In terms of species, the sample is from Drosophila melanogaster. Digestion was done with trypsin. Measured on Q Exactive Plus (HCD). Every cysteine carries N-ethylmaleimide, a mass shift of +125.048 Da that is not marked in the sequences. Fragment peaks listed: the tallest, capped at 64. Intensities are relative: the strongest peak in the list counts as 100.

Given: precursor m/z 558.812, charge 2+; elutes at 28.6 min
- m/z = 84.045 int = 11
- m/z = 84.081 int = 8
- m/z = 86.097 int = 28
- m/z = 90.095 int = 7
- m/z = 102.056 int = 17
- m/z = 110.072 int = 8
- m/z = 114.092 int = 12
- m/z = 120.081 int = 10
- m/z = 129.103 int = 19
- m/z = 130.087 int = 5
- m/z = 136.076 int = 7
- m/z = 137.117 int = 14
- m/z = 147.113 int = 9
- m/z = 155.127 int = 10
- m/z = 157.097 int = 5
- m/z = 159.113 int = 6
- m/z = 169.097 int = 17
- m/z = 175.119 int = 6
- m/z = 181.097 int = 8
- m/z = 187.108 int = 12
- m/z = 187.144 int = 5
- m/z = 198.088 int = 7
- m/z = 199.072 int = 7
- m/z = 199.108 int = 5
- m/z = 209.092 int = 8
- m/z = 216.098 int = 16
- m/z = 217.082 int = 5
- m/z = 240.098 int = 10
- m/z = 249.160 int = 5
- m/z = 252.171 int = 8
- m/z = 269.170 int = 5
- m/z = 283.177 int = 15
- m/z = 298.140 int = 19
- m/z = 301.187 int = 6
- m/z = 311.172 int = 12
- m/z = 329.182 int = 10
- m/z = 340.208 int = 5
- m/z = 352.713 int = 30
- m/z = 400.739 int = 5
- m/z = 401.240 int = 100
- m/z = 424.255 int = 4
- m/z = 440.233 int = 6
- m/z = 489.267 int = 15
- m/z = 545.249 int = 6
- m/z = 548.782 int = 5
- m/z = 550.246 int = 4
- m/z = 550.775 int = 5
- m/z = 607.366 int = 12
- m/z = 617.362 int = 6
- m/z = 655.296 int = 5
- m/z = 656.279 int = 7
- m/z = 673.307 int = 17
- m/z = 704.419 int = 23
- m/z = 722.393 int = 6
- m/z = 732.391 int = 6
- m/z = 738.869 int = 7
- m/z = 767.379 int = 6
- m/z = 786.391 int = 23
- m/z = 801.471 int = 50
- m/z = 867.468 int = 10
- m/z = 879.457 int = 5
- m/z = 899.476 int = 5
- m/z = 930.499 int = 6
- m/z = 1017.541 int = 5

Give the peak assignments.
imm(E-H2O)	84.045
imm(E)	102.056
y1-H2O+	137.117
y1+	155.127
a2+	159.113
b2-H2O+	169.097
b2+	187.108
b3-H2O+	298.140
y3+	340.208
y7++	352.713
y8++	401.240
y6+	607.366
y7+	704.419
y8+	801.471
y10+	1017.541

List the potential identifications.
VSEPPPAVGQK(+8.01)
Estimated confidence: almost certain
Runners-up: nothing close